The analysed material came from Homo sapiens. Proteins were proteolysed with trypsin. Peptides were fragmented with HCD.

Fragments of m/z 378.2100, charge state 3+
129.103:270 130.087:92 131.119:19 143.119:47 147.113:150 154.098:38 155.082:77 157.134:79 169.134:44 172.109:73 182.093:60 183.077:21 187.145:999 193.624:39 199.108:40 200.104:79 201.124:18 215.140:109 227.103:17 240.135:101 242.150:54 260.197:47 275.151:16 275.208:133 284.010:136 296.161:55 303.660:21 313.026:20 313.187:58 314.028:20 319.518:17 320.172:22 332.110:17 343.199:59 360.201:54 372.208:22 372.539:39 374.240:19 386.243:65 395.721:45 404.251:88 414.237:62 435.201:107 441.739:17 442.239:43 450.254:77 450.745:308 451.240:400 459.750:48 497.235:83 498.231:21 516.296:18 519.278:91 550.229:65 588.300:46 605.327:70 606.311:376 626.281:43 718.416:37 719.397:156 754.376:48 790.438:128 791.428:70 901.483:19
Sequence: TLQALSN[+0.9840]EKK - good
Modified residues: deamidation on N7
Elemental formula: C48H85N13O18
Calculated mass: 1131.6136 Da
Mass error: -4.7 ppm
Observed mass: 1131.608 Da
Residues the ladder does not order: none
Fragment matches: 187.145 (a2) | 451.240 (y8-NH3^2+) | 606.311 (y5) | 450.745 (y8-H2O^2+) | 129.103 (y1-H2O) | 719.397 (y6) | 147.113 (y1) | 275.208 (y2) | 790.438 (y7) | 215.140 (b2) | 130.087 (y1-NH3) | 519.278 (y4) | 404.251 (y3) | 200.104 (int. QA) | 172.109 (int. QA-CO) | 386.243 (y3-H2O) | 414.237 (b4) | 343.199 (b3) | 313.187 (int. LQA) | 360.201 (y6^2+) | 242.150 (int. LQ) | 459.750 (y8^2+) | 588.300 (y5-H2O) | 395.721 (y7^2+) | 372.539 (p-NH3^3+) | 193.624 (y3-H2O^2+) | 372.208 (p-H2O^3+) | 303.660 (y5^2+) | 516.296 (y9^2+) | 201.124 (int. LS) | 332.110 (int. SN[+0.9840]E)